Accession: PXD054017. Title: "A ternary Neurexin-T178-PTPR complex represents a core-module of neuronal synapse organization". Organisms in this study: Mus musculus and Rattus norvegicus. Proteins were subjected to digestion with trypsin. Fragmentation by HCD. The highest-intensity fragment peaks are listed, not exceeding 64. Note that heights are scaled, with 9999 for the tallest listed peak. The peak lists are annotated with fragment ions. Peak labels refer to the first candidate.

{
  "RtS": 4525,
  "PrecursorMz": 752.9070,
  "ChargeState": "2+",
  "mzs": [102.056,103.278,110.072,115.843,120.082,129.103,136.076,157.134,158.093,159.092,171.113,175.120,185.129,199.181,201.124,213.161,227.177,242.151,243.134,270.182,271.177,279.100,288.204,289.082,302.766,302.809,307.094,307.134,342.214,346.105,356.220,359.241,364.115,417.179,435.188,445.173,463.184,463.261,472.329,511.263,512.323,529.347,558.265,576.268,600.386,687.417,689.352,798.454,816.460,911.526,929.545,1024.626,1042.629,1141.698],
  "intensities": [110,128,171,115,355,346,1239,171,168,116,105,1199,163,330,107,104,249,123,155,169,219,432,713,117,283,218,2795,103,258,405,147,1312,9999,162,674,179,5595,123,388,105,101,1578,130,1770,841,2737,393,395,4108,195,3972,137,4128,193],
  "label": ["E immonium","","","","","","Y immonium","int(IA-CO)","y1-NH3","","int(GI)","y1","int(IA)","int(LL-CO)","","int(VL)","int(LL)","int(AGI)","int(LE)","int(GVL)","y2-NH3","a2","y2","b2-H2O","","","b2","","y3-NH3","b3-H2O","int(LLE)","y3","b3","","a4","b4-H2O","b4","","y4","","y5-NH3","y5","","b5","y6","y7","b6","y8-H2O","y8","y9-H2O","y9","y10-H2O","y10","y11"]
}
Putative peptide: [Formyl]-DYGVLLESAGIALR, probable, 85%
Mods: formylation on the N-terminus; Elemental formula: C67H109N17O22; Calculated monoisotopic mass: 1503.7933 Da; Mass error: +4.1 ppm; Matched intensity: 95%; Bonds covered: 12 of 13; Precursor neutral mass: 1503.799 Da